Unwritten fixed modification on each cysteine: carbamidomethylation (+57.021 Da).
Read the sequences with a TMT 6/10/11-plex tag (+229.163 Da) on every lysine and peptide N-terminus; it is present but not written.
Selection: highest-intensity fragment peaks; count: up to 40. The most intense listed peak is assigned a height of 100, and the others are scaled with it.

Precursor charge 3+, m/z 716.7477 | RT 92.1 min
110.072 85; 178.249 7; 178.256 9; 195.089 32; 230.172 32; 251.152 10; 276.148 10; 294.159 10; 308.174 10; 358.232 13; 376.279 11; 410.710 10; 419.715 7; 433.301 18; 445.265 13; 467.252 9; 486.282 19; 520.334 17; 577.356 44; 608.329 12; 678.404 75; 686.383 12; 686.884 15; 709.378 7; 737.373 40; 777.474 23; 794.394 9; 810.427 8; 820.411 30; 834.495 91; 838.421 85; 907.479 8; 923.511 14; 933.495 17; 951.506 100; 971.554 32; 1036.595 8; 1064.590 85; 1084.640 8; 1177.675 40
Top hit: QSYETLLLHGVTGSGK (99%)
Calculated mass: 2147.1992 Da | Mass error: +10.3 ppm | Bonds covered: 15 of 15 | Taxon: Desulfitobacterium hafniense | Stretches of unproven order: none
Matched peaks: 110.072: immonium H, 195.089: internal-HG, 230.172: whole tag, 251.152: internal-LH, 294.159: internal-HGV, 308.174: internal-LHG, 358.232: b1, 376.279: y1, 433.301: y2, 445.265: b2, 486.282: y8²⁺, 520.334: y3, 577.356: y4, 608.329: b3, 678.404: y5, 686.383: b10²⁺, 686.884: b10²⁺ isotope, 709.378: a4, 737.373: b4, 777.474: y6, 810.427: a5, 820.411: b5-H2O, 834.495: y7, 838.421: b5, 923.511: a6, 933.495: b6-H2O, 951.506: b6, 971.554: y8, 1036.595: a7, 1064.590: b7, 1084.640: y9, 1177.675: b8

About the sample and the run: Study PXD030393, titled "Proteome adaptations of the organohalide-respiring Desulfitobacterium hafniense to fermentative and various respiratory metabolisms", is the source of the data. The sample under study is from Desulfitobacterium hafniense DCB-2. The sample: strain: DCB-2; material: cells; extract: OFF-Gel peptide fraction; fraction: 09. Protease used: trypsin. Instrument: Orbitrap Fusion Lumos (fragmentation by HCD).